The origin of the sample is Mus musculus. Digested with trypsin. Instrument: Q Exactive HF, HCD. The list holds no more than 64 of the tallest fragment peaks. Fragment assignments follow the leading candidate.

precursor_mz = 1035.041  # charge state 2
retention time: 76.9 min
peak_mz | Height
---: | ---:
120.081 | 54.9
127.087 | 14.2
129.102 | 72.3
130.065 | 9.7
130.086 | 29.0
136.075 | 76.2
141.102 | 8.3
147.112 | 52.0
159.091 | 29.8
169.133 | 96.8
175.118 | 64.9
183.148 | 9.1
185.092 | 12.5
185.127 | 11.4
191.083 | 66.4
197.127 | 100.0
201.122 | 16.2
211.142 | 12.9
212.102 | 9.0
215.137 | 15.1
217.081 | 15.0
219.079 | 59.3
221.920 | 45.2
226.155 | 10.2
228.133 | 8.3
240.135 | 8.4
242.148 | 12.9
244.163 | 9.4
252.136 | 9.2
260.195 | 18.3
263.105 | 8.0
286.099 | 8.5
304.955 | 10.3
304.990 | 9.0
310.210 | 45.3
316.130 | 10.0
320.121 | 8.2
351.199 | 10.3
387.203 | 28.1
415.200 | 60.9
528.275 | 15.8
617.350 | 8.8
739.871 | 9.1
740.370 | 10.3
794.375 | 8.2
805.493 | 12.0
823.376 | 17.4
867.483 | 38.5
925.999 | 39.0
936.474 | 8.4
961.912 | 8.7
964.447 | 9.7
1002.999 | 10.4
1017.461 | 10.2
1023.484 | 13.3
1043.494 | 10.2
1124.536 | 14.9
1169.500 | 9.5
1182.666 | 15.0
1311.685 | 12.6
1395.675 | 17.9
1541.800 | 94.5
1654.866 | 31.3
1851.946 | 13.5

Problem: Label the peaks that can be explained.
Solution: 1541.800 y13+, 129.102 y1-H2O+, 191.083 a2+, 415.200 b4+, 219.079 b2+, 147.112 y1+, 310.210 int. PVI, 925.999 y16++, 867.483 y7+, 1654.866 y14+, 130.086 y1-NH3+, 387.203 a4+, 260.195 y2+, 528.275 b5+, 1182.666 y10+, 1311.685 y11+, 740.370 b7-H2O+, 351.199 b4-CH4SO+, 316.130 b3+, 617.350 y5+

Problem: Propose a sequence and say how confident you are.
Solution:
  M(ox)APVITEETTLHLEDIIK [0.99]

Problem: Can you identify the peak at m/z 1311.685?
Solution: What appears at m/z 1311.685 is y11+, namely the last 11 residues (ETTLHLEDIIK), charge 1+.

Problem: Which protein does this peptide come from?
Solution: U3 small nucleolar ribonucleoprotein protein MPP10 (Mphosph10, Q810V0), residues 414 to 431.

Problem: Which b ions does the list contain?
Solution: b2, b3, b4 and b5.